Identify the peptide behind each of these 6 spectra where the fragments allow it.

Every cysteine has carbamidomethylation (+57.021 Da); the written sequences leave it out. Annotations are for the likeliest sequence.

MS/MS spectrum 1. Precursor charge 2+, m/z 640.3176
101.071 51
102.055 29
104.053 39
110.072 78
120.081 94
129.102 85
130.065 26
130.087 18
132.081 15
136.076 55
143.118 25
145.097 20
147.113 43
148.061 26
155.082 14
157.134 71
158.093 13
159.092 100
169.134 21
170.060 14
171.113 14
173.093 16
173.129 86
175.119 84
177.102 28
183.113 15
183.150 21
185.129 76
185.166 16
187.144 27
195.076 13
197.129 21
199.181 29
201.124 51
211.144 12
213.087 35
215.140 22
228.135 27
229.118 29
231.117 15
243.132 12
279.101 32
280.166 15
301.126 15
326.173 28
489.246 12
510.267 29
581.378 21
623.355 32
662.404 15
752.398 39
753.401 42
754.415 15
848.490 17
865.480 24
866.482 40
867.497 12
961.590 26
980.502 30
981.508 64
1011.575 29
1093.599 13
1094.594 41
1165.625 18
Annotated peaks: none
Ranked matches: unidentified

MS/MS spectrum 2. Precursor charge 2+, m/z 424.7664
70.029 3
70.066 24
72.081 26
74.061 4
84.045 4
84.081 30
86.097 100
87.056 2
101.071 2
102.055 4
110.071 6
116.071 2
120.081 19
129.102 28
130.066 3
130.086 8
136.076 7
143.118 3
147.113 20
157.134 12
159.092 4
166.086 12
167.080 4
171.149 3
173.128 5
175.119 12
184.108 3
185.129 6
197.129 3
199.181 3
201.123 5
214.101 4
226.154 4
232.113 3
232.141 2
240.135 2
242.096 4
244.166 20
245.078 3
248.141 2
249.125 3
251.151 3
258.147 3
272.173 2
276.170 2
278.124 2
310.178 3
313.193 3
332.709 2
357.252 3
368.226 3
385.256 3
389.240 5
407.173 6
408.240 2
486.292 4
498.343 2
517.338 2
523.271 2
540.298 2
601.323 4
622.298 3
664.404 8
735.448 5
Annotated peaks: 84.045 -> imm(E-H2O) | 84.081 -> imm(K-NH3) | 86.097 -> imm(L/I) | 102.055 -> imm(E) | 120.081 -> imm(F) | 129.102 -> y1-H2O | 130.086 -> y1-NH3 | 147.113 -> y1 | 157.134 -> a2 | 185.129 -> b2 | 258.147 -> y2-H2O | 332.709 -> y5(2+) | 368.226 -> y6(2+) | 389.240 -> y3 | 517.338 -> y4 | 664.404 -> y5 | 735.448 -> y6
Ranked matches:
#1 LAFKLEK - 0.75

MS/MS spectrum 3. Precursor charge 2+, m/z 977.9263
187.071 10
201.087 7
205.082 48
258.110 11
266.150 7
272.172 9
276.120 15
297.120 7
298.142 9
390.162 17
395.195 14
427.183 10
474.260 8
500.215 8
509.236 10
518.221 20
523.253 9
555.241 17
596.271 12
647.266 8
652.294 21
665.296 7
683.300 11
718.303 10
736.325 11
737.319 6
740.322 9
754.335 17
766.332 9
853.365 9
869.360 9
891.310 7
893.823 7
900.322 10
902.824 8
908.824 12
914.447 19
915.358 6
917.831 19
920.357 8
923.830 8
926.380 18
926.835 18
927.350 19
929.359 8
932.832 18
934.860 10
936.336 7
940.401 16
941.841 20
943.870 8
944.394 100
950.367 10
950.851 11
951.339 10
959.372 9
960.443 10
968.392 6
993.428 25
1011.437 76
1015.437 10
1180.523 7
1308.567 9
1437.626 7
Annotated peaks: none
Ranked matches: unknown

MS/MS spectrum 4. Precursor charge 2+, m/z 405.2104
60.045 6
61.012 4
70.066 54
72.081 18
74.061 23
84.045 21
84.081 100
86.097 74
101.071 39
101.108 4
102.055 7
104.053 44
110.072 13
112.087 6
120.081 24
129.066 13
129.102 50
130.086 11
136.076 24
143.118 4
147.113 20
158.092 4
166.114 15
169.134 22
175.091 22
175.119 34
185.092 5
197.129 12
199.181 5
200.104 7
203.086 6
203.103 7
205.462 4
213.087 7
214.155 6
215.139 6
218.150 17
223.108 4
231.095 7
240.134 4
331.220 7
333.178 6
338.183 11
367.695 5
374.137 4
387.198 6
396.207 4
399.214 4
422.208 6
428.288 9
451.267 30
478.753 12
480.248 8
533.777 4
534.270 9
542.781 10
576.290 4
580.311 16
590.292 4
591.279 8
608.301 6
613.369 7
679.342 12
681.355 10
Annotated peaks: 74.061 -> imm(T) | 84.045 -> imm(E-H2O) | 86.097 -> imm(L/I) | 101.071 -> a2 | 102.055 -> imm(E) | 112.087 -> imm(R-NH3) | 129.066 -> b2 | 136.076 -> imm(Y) | 158.092 -> y1-NH3 | 175.119 -> y1 | 338.183 -> y2 | 367.695 -> y6-H2O(2+) | 396.207 -> prec-H2O(2+) | 451.267 -> y3 | 580.311 -> y4 | 681.355 -> y5
Ranked matches:
#1 GATELYR - 0.85
Species: Homo sapiens; Stretches of unproven order: G1-A2

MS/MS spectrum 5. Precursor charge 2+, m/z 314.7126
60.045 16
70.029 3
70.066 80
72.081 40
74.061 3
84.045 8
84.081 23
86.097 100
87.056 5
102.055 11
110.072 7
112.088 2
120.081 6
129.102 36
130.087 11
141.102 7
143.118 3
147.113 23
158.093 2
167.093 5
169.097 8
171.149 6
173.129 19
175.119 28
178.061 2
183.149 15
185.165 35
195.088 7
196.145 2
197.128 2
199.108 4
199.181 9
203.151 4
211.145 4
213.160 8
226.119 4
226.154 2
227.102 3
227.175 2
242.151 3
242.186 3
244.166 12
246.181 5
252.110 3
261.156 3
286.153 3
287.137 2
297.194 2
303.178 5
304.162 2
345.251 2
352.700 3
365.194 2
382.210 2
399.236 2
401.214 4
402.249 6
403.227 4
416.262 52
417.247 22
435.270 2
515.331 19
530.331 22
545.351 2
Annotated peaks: none
Ranked matches: no confident match

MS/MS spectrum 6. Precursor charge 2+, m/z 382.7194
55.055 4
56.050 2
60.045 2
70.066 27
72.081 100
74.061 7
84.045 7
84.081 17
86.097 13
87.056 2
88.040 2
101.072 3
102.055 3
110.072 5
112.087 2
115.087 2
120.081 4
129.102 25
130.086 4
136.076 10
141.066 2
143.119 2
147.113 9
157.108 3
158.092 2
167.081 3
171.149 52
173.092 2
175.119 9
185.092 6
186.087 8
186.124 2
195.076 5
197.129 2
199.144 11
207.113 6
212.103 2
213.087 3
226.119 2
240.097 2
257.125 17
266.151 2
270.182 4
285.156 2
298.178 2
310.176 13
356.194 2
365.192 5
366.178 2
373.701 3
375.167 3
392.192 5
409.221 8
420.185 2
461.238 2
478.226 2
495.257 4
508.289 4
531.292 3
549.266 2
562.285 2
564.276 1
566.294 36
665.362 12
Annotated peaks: 72.081 -> imm(V) | 84.081 -> imm(K-NH3) | 87.056 -> imm(N) | 129.102 -> y1-H2O | 130.086 -> y1-NH3 | 136.076 -> imm(Y) | 147.113 -> y1 | 158.092 -> int(AN-CO) | 171.149 -> a2 | 186.087 -> int(AN) | 199.144 -> b2 | 257.125 -> int(ANA) | 270.182 -> b3 | 285.156 -> int(VAN) | 310.176 -> y2 | 356.194 -> int(VANA) | 420.185 -> int(ANAY) | 478.226 -> y4-NH3 | 495.257 -> y4 | 549.266 -> y5-NH3 | 566.294 -> y5 | 665.362 -> y6
Ranked matches:
#1 VVANAYK - 0.70

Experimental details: Sample source (organism): Homo sapiens. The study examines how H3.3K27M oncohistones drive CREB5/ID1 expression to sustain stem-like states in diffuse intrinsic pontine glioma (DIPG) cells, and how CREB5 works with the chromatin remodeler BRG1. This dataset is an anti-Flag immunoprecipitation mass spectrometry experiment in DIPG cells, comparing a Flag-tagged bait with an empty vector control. The proteins had been digested by trypsin. Instrument: Q Exactive HF; fragmentation: HCD.